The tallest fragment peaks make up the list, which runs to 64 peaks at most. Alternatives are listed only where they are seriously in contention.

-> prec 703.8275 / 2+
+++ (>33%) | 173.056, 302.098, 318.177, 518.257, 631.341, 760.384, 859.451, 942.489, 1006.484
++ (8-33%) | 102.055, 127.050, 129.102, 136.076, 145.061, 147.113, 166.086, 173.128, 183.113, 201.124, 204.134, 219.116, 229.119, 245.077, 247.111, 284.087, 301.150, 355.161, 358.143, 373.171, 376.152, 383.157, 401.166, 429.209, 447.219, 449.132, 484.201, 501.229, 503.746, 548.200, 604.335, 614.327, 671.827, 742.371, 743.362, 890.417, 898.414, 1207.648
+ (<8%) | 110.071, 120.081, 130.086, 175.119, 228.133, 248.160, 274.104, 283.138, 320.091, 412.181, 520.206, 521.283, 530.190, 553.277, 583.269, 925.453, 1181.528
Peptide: GDEVM(+15.99)VELAENGK [99%]
Chemical formula: C57H95N15O24S | Calculated mass: 1405.6395 Da | Precursor error: +0.7 ppm | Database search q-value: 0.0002 | Source protein: Myosin-10 (Myh10, Q61879) | Position in protein: 55-67 | Measured neutral mass: 1405.640 Da
What each peak is:
102.06,imm E
129.10,y1-H2O
130.09,y1-NH3
145.06,a2
147.11,y1
173.06,b2
201.12,internal EV-CO
204.13,y2
219.12,internal VM(+15.99)-CO
229.12,internal EV
245.08,internal DE
247.11,internal VM(+15.99)
274.10,a3
284.09,b3-H2O
301.15,y3-NH3
302.10,b3
318.18,y3
358.14,internal EVM(+15.99)-H2O
373.17,a4
376.15,internal EVM(+15.99)
383.16,b4-H2O
401.17,b4
429.21,y4-H2O
447.22,y4
484.20,b5-CH4SO
501.23,y5-NH3
503.75,y9^2
518.26,y5
520.21,a5
521.28,y10-CH4SO^2
530.19,b5-H2O
548.20,b5
553.28,y10^2
583.27,b6-CH4SO
631.34,y6
671.83,precursor-CH4SO^2
742.37,y7-H2O
743.36,y7-NH3
760.38,y7
859.45,y8
942.49,y9-CH4SO
1006.48,y9

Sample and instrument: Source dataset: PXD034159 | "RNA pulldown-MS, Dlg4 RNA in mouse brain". Organism of origin: Mus musculus. Recorded for this sample: material: brain lysate; extract: RNA pulldown eluate (biotin elution). Proteins were cut into peptides with trypsin. The peptides were measured on Q Exactive HF.